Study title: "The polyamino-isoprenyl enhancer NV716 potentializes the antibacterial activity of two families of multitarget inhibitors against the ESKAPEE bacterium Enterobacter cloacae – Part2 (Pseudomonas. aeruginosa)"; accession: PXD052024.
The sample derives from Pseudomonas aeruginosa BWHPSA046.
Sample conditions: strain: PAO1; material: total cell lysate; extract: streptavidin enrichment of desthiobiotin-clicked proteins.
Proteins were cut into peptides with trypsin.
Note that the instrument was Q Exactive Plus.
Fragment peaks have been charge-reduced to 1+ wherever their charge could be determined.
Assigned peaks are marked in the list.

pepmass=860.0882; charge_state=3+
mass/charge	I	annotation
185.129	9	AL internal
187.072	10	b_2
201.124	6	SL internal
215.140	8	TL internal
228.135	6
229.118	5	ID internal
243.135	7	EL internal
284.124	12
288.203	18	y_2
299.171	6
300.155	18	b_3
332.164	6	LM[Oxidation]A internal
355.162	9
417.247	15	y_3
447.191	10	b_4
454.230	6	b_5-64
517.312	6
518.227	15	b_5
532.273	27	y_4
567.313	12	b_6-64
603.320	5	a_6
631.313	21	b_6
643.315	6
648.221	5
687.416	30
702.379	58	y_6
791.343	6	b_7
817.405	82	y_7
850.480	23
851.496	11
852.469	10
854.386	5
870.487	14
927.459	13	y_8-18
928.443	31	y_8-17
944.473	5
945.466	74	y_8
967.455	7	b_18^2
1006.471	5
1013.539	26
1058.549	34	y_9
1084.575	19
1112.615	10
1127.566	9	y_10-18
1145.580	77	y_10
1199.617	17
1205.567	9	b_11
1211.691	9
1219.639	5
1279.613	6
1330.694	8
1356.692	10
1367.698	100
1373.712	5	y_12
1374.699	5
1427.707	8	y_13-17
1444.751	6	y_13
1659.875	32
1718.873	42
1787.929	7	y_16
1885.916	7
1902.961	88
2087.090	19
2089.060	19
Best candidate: GELM[Oxidation]ALC[Carbamidomethyl]TLEAGK[Carbamyl]SLQDGIDEIR
ID confidence: 0.90
Theoretical neutral mass: 2577.2415 Da
Precursor mass error: +0.5 ppm
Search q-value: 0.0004
Neutral mass: 2577.243 Da